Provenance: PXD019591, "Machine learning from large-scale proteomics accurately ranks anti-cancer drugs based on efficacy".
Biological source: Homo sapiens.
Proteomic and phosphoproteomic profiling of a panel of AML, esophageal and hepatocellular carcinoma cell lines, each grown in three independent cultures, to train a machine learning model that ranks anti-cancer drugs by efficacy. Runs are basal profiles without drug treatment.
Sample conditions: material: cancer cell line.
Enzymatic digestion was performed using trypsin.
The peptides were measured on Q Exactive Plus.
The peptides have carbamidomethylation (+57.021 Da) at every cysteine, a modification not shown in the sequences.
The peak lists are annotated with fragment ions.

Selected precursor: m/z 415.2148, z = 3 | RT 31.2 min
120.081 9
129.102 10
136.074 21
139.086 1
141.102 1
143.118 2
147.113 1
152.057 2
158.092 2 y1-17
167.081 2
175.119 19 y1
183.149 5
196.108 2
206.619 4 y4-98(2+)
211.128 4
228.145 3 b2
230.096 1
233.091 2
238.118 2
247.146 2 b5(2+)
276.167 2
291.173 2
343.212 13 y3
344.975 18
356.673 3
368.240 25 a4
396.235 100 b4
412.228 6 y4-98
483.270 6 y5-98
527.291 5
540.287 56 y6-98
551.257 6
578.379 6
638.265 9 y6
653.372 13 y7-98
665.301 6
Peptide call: RAPAPLGAS(+79.97)PAR
Match probability: 0.99
Close rivals: nothing close
Modifications: phosphorylation on S9; Elemental formula: C50H87N18O17P; Theoretical neutral mass: 1242.6234 Da; Explained intensity: 70%; Bond coverage: 6 of 11; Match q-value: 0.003; Protein: Zinc finger protein ZXDC (ZXDC, Q2QGD7)